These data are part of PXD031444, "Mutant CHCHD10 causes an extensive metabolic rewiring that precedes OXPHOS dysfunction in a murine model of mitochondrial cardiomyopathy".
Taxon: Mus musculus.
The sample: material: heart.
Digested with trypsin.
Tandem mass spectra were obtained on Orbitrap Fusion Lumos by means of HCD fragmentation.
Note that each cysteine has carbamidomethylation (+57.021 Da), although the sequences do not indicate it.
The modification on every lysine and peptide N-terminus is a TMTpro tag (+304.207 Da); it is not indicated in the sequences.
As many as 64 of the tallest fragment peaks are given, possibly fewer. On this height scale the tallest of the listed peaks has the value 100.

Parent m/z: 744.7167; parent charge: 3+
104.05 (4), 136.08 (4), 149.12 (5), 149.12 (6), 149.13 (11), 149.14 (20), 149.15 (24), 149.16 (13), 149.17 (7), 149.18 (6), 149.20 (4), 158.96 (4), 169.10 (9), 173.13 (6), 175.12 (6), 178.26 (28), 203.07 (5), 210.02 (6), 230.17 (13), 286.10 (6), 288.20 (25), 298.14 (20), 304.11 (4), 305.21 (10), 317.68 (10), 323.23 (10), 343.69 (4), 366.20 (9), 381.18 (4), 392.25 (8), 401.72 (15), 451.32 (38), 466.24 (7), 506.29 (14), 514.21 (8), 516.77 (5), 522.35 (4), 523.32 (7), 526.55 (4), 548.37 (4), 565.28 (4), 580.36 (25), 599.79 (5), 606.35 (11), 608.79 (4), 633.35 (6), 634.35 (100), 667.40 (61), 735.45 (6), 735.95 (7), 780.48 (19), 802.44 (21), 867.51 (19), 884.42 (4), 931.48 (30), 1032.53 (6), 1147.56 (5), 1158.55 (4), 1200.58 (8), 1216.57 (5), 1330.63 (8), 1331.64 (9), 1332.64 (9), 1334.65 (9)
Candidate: SNQPAETDSMSLSEK
ID confidence: high, 99%
PTMs: only the fixed ones | Calculated monoisotopic mass: 2231.1237 Da | Precursor mass error: +2.1 ppm | Explained intensity: 55% | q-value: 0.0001 | Residues whose order the peaks leave open: P4-A5, S9-M10
Peak assignments:
104.05 immonium M
169.10 PA internal
203.07 DS internal
286.10 TDS-H2O internal
298.14 PAE internal
304.11 TDS internal
305.21 cleaved tag
392.25 b1
451.32 y1
506.29 b2
514.21 PAETD internal
580.36 y2
606.35 a3
634.35 b3
667.40 y3
780.48 y4
802.44 b5
867.51 y5
931.48 b6
1032.53 b7
1147.56 b8
1216.57 b9-H2O